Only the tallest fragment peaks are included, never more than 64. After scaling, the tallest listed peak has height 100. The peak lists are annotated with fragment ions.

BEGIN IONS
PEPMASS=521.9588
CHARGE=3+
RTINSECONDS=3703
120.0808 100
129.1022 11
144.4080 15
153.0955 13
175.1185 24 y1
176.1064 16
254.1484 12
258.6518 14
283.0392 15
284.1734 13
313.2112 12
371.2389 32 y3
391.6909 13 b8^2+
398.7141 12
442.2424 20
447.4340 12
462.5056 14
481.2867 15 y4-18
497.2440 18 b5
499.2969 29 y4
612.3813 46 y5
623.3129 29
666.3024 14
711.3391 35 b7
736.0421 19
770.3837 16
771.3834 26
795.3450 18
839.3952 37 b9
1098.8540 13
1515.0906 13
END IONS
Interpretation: RPGADVDAGLLQPVR, 99%
Mods: none
Chemical formula: C67H114N22O21
Monoisotopic mass: 1562.8529 Da
Mass error: +1.1 ppm
Share of listed intensity explained: 37%
Backbone bonds with an ion: 8 of 14
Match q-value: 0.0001
Taxon: Sparus aurata
Measured neutral mass: 1562.855 Da

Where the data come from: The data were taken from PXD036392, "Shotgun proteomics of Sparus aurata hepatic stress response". Material from Sparus aurata was analysed. Recorded for this sample: material: liver; trial: net handling; time: 45 days. Peptides were produced with trypsin as the protease. The instrument in this experiment was Q Exactive.